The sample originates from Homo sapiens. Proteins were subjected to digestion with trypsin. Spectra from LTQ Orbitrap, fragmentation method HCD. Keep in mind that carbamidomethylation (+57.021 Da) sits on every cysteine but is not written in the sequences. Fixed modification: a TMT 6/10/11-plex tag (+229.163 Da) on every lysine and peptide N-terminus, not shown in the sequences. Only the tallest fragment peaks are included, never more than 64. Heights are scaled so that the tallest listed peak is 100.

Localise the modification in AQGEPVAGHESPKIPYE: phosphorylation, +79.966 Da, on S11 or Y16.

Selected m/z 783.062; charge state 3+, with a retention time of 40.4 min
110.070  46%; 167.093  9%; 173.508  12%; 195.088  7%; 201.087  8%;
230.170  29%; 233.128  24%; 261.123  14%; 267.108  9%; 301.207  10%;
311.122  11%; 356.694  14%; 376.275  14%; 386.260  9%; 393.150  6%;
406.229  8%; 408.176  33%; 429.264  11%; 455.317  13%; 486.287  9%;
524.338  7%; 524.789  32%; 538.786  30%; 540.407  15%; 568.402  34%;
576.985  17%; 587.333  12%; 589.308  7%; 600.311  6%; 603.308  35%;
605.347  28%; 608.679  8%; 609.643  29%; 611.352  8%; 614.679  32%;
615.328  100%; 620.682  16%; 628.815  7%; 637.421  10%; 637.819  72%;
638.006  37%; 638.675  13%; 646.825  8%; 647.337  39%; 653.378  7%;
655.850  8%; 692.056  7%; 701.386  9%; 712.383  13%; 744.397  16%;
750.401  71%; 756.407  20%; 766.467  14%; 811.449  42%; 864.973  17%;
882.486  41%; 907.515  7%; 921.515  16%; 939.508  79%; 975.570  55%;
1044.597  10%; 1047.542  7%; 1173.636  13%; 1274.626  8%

The evidence from y2+ at 311.122, y3+ at 408.176 and y6+ at 975.570 fits S11 and not Y16. It is on S11, making the peptide AQGEPVAGHES(+79.97)PKIPYE.

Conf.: almost certain
Peak identities:
mz,ion
311.122,y2+
408.176,y3+
975.570,y6+
301.207,b1+
429.264,b2+
486.287,b3+
615.328,b4+
712.383,b5+
811.449,b6+
882.486,b7+
939.508,b8+
538.786,b9++
603.308,b10++
1044.597,y7-H3PO4+
1173.636,y8-H3PO4+
655.850,y9-H3PO4++
1274.626,b11-H3PO4+
637.819,b11-H3PO4++
864.973,b13-H3PO4++
587.333,a4+
750.401,precursor-H3PO4+++
167.093,internal GH-CO
195.088,internal GH
233.128,internal PY-CO
261.123,internal PY
267.108,internal HE
455.317,internal PK
568.402,internal PKI
110.070,H immonium
230.170,tag ion